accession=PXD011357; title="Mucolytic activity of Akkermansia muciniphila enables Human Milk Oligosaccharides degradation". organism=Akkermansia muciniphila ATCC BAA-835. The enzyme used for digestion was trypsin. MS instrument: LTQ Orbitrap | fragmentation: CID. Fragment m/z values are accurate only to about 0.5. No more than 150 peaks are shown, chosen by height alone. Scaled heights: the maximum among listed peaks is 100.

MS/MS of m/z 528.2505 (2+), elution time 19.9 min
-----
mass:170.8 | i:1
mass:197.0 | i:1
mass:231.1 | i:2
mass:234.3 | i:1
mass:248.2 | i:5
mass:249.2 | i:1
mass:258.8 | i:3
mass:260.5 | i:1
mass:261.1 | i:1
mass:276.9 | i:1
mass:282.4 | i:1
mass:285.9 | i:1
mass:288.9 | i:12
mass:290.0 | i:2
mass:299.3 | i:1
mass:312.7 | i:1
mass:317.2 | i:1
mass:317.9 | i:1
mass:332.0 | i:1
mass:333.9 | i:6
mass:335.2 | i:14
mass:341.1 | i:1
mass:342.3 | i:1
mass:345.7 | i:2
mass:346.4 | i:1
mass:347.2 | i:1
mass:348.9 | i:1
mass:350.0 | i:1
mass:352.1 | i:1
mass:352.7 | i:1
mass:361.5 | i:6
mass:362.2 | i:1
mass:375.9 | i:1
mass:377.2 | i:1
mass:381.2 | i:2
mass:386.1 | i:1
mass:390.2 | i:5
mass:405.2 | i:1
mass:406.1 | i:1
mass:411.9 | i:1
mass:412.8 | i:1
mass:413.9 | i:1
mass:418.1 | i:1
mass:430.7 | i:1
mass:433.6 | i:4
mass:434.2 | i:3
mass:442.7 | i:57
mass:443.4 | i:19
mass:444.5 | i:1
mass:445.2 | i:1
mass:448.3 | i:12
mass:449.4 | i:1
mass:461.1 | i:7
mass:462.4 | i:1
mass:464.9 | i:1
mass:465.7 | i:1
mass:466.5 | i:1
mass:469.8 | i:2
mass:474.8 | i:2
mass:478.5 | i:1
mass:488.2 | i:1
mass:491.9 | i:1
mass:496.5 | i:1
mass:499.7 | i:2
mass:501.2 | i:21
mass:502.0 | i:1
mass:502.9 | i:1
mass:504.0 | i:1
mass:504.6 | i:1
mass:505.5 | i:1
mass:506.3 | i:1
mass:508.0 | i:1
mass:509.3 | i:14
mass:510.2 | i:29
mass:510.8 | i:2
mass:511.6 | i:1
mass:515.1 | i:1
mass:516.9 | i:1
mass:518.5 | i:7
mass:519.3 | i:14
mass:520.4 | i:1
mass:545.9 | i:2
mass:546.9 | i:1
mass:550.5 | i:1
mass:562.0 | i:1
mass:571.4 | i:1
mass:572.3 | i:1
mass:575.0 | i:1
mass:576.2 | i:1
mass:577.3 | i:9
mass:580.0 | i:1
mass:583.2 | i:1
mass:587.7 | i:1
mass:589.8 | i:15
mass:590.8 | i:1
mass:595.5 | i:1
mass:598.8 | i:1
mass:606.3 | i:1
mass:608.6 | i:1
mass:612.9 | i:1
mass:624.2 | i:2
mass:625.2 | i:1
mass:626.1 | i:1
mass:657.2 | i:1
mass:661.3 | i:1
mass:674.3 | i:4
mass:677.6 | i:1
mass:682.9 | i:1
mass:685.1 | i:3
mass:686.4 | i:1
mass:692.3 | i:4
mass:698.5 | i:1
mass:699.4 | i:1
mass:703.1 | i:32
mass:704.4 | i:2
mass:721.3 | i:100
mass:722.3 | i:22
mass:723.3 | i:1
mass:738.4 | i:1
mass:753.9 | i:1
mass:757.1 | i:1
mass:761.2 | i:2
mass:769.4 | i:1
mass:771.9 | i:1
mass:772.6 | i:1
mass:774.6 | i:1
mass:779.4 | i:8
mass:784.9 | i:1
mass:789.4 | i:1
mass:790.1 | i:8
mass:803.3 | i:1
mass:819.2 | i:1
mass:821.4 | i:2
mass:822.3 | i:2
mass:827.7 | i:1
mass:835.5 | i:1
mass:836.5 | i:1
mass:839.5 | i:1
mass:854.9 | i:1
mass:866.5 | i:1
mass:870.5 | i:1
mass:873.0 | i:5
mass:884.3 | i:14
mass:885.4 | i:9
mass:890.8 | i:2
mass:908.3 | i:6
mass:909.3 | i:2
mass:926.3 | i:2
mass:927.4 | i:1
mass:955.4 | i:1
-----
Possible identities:
1. EFSDELSTK	near certain
Mods: none; Chemical formula: C45H70N10O19; Bond coverage: 7 of 8; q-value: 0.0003
Fragment ions: 248.2 -> y2 | 335.2 -> y3 | 390.2 -> y7^2+ | 448.3 -> y4 | 449.4 -> y4 iso1 | 461.1 -> b4-H2O | 519.3 -> precursor-H2O^2+ | 577.3 -> y5 | 674.3 -> y6-H2O | 692.3 -> y6 | 721.3 -> b6 | 722.3 -> b6 iso1 | 779.4 -> y7 | 926.3 -> y8 | 927.4 -> y8 iso1